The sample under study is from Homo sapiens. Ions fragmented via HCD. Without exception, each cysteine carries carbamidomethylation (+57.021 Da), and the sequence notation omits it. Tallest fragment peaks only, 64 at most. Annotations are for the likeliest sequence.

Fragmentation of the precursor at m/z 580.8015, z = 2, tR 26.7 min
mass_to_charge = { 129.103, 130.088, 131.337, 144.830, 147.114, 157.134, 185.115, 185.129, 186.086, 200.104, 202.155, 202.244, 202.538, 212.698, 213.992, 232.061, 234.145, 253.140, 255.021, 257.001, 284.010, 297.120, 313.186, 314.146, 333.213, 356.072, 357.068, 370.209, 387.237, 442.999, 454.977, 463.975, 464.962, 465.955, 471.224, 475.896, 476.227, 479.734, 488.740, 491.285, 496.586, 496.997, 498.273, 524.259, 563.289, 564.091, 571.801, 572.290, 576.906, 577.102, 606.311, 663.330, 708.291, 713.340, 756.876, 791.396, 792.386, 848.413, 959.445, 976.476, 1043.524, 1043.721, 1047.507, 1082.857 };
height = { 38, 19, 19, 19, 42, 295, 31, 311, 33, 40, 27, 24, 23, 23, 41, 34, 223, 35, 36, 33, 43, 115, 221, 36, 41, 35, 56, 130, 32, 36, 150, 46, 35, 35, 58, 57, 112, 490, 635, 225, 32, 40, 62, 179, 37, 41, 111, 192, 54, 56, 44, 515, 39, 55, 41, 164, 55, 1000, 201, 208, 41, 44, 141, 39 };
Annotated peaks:
y1-H2O	129.103
y1-NH3	130.088
y1	147.114
a2	157.134
b2	185.129
int(QG)	186.086
int(AQ)	200.104
y2	234.145
b3	313.186
int(QGQ)	314.146
y3	333.213
b4	370.209
y10-H2O 2+	479.734
y10 2+	488.740
y5	491.285
b5	498.273
y11 2+	524.259
p-H2O 2+	571.801
p-NH3 2+	572.290
y6	606.311
y7	663.330
y8	791.396
y9	848.413
y10-NH3	959.445
y10	976.476
y11	1047.507
Potential peptides:
#1 LAQGQGDGTVSK	0.99
PTMs: none; Molecular formula: C47H81N15O19; Monoisotopic mass: 1159.5833 Da; Mass error: +4.4 ppm; Explained intensity: 76%; Backbone bonds with an ion: 10 of 11; Protein match: DNA-binding protein RFX5 (RFX5, P48382); Residues: 530-541; Species: Homo sapiens; Stretches of unproven order: G8-T9